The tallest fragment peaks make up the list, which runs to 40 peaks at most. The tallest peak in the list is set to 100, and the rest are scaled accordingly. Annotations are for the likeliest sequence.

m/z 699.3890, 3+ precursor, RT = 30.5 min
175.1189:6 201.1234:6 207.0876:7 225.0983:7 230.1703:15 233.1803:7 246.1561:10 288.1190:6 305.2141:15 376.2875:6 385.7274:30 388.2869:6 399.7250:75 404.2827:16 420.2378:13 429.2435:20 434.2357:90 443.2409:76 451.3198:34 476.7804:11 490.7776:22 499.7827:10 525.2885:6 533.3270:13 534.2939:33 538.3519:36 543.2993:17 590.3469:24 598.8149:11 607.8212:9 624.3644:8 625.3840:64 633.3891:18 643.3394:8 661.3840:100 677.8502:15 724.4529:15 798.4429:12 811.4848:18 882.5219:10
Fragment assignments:
451.3198	y1 +K(tmtpro)
538.3519	y2 +S
625.3840	y3 +S
724.4529	y4 +V
811.4848	y5 +S
882.5219	y6 +A
404.2827	b1 +(tmtpro)-V
533.3270	b2 +E
590.3469	b3 +G
661.3840	b4 +A
798.4429	b5 +H
399.7250	b5++
443.2409	b6++ +S
499.7827	b7++ +L
543.2993	b8++ +S
607.8212	b9++ +E
643.3394	b10++ +A
434.2357	b6-H2O++
490.7776	b7-H2O++
534.2939	b8-H2O++
598.8149	b9-H2O++
677.8502	b11-H2O++
376.2875	a1
633.3891	a4
201.1234	int. SL
207.0876	int. HS-H2O
225.0983	int. HS
288.1190	int. SEA
305.2141	tag ion
Plausible peptides: {"(tmtpro)-VEGAHSLSEASVSSK(tmtpro)": "99%"}
Modified residues: a TMTpro tag on the N-terminus and a TMTpro tag on K15
Theoretical neutral mass: 2095.1406 Da
Precursor error: +2.2 ppm
Intensity explained: 85%
Backbone bonds with an ion: 14 of 14
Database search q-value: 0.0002
Protein match: ubiquitinyl hydrolase 1 (Otud4, A0ABK0LA32)
Taxon: Rattus norvegicus
Precursor neutral mass: 2095.145 Da

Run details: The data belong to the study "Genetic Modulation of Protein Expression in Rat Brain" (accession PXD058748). Source organism: Rattus norvegicus. Recorded for this sample: material: whole brain. The peptides come from proteins digested with trypsin. Instrument: Orbitrap Fusion, HCD.